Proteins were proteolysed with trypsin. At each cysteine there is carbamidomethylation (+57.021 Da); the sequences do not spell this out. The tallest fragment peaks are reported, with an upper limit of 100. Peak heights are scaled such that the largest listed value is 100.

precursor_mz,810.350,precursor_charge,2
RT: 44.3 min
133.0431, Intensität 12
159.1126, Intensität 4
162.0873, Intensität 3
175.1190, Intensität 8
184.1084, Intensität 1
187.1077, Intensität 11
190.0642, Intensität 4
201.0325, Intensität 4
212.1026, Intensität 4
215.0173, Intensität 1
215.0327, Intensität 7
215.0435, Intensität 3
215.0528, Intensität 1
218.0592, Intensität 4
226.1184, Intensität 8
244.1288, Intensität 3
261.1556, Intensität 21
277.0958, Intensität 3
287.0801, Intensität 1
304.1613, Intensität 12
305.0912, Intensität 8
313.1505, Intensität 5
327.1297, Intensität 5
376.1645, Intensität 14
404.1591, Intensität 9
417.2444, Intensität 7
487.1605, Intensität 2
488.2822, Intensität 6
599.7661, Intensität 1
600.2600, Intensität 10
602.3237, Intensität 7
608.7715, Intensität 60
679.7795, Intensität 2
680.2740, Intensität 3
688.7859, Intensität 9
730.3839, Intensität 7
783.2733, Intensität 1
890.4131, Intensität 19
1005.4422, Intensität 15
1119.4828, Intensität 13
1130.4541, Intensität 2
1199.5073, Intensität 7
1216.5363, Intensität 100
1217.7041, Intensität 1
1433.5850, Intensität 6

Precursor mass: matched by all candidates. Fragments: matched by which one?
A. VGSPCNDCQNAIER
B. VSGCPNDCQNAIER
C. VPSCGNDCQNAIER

VSGCPNDCQNAIER, listed as B. b and y ions with a match: 11 for A, 16 for B and 9 for C.

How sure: 99%
Marked peaks: 1216.5363 is y10 | 608.7715 is y10^2 | 890.4131 is y7 | 1005.4422 is y8 | 376.1645 is a4 | 1119.4828 is y9 | 133.0431 is immonium C(cam) | 304.1613 is y2 | 187.1077 is b2 | 600.2600 is y10-NH3^2 | 688.7859 is y11^2 | 404.1591 is b4 | 175.1190 is y1 | 226.1184 is b3-H2O | 305.0912 is internal-SGC | 417.2444 is y3 | 602.3237 is y5 | 730.3839 is y6 | 1199.5073 is y10-NH3 | 488.2822 is y4 | 1433.5850 is y12 | 327.1297 is internal-PND | 218.0592 is internal-GC | 159.1126 is a2 | 190.0642 is internal-GC-CO | 212.1026 is internal-PN | 680.2740 is y11-NH3^2 | 244.1288 is b3 | 679.7795 is y11-H2O^2 | 487.1605 is internal-CPND | 287.0801 is internal-SGC-H2O | 184.1084 is internal-PN-CO | 599.7661 is y10-H2O^2